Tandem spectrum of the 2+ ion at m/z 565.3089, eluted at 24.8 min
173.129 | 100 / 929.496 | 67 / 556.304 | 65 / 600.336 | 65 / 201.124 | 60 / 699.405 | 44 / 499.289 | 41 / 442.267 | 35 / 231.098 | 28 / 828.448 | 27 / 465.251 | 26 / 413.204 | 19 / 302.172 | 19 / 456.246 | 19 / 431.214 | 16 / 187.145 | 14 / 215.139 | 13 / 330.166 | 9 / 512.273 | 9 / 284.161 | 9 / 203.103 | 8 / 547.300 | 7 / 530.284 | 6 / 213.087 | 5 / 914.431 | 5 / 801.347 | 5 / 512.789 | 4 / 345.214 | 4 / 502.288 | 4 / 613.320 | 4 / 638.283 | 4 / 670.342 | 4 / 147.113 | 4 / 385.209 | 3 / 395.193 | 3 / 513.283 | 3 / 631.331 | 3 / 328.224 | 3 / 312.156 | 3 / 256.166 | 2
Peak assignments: 147.113 y1+ +K, 345.214 y3+ +PT, 442.267 y4+ +P, 499.289 y5+ +G, 600.336 y6+ +T, 699.405 y7+ +V, 828.448 y8+ +E, 929.496 y9+ +T, 465.251 y9++, 201.124 b2+ +SL, 302.172 b3+ +T, 431.214 b4+ +E, 530.284 b5+ +V, 631.331 b6+ +T, 456.246 y9-H2O++, 512.789 y10-H2O++, 513.283 y10-NH3++, 284.161 b3-H2O+, 413.204 b4-H2O+, 512.273 b5-H2O+, 613.320 b6-H2O+, 670.342 b7-H2O+, 173.129 a2+, 502.288 a5+, 556.304 precursor-H2O++, 187.145 internal LT-CO, 203.103 internal TE-CO, 213.087 internal TE-H2O, 215.139 internal LT, 231.098 internal TE, 312.156 internal TEV-H2O, 330.166 internal TEV
Peptide: SLTEVTGPPTK
Confidence: 0.99
Other possibilities: none
Explained intensity: 96%
Order taken from the database: S1-L2, P9-T10

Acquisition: Peptide fragmentation: HCD. Material: synthetic peptides.